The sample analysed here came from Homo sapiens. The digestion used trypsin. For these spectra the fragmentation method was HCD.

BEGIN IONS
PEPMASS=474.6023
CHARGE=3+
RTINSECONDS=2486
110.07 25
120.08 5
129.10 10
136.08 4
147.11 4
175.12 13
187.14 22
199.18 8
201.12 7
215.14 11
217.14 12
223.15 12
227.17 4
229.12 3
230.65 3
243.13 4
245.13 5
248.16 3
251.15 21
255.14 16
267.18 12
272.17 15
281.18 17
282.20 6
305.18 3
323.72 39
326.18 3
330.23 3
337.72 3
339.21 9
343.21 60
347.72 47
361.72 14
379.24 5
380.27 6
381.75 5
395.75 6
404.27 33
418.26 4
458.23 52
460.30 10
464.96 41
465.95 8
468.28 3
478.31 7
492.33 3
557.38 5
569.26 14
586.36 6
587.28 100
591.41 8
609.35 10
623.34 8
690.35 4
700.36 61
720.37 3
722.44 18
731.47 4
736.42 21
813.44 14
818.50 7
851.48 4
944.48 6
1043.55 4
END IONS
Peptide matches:
#1 HLKVMLLEDAPR, high
Formula: C63H108N18O17S
Theoretical neutral mass: 1420.7861 Da
Error: -0.7 ppm
Annotation:
ion	m/z
imm H	110.07
y1	175.12
LL-CO internal	199.18
LE-CO internal	215.14
ML-CO internal	217.14
a2	223.15
LL internal	227.17
b4-H2O(2+)	230.65
LE internal	243.13
ML internal	245.13
b2	251.15
y2-NH3	255.14
y2	272.17
b5(2+)	305.18
y3-NH3	326.18
y3	343.21
b6(2+)	361.72
b3	379.24
b7(2+)	418.26
y4	458.23
b4-H2O	460.30
b4	478.31
y5-H2O	569.26
y5	587.28
b5	609.35
y6	700.36
b6	722.44
y7	813.44
b7-NH3	818.50
y8	944.48
y9	1043.55